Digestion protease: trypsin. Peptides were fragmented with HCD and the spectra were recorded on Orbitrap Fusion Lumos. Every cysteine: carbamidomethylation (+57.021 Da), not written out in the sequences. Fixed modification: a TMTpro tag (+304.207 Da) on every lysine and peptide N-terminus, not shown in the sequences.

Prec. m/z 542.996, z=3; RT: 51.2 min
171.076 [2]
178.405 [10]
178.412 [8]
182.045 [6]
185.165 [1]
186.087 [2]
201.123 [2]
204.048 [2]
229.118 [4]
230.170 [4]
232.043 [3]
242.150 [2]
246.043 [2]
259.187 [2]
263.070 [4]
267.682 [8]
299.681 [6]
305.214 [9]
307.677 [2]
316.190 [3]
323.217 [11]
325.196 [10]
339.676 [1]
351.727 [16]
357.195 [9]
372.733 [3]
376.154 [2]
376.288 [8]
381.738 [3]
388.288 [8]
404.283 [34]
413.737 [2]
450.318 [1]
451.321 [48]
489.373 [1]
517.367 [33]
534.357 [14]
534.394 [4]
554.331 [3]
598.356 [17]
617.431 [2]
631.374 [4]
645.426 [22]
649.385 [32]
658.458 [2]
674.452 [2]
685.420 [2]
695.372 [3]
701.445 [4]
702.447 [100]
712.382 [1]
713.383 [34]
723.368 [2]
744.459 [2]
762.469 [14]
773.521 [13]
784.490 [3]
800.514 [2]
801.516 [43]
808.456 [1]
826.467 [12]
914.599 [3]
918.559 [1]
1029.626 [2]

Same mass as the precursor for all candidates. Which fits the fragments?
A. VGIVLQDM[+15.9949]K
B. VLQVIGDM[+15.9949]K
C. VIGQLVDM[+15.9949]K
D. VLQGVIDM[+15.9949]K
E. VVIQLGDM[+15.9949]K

D: VLQGVIDM[+15.9949]K.

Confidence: 99%
Fragment ions: 451.32 [y1], 598.36 [y2], 299.68 [y2 2+], 713.38 [y3], 357.20 [y3 2+], 826.47 [y4], 413.74 [y4 2+], 404.28 [b1], 517.37 [b2], 645.43 [b3], 702.45 [b4], 801.52 [b5], 914.60 [b6], 1029.63 [b7], 534.36 [y2-CH4SO], 267.68 [y2-CH4SO 2+], 649.39 [y3-CH4SO], 695.37 [y3-H2O], 325.20 [y3-CH4SO 2+], 762.47 [y4-CH4SO], 808.46 [y4-H2O], 381.74 [y4-CH4SO 2+], 918.56 [y6-CH4SO], 685.42 [b4-NH3], 784.49 [b5-NH3], 376.29 [a1], 489.37 [a2], 617.43 [a3], 674.45 [a4], 773.52 [a5], 186.09 [QG internal], 201.12 [ID-CO internal], 229.12 [ID internal], 242.15 [LQ internal], 263.07 [DM[+15.9949] internal], 376.15 [IDM[+15.9949] internal], 305.21 [intact tag]